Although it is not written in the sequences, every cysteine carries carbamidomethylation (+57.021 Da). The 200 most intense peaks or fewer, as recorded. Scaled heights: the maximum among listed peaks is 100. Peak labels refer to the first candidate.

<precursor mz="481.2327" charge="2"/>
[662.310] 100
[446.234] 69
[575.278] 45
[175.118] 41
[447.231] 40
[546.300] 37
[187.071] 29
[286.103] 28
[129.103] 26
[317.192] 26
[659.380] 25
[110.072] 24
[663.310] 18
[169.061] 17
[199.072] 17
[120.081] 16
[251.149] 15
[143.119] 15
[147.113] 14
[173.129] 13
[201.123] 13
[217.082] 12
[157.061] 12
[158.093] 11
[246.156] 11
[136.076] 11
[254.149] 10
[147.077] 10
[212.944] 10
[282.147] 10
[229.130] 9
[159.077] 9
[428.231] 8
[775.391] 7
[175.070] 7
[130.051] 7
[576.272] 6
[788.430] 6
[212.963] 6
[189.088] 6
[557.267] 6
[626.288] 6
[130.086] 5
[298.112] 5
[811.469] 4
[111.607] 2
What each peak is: y1 +R 175.118 | y2 +A 246.156 | y3 +A 317.192 | y4 +E 446.234 | y5 +E 575.278 | y6 +S 662.310 | y7 +L 775.391 | b2 +EG 187.071 | y1-NH3 158.093 | y2-NH3 229.130 | y5-H2O 557.267 | b2-H2O 169.061 | b3-H2O 282.147 | a2 159.077 | int LS-CO 173.129 | int SE-CO 189.088 | int SE-H2O 199.072 | int LS 201.123 | int SE 217.082 | y6 isotope 663.310
Peptide call: EGLSEEAAR (99%)
Modifications: none | Elemental formula: C38H64N12O17 | Theoretical neutral mass: 960.4512 Da | Error: -0.4 ppm | Matched intensity: 57% | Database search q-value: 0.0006 | Observed mass: 960.451 Da | Residues the ladder does not order: E1-G2

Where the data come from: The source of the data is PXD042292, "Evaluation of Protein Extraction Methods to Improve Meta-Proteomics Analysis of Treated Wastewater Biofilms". The proteins underwent trypsin digestion. For these measurements the instrument was Q Exactive HF.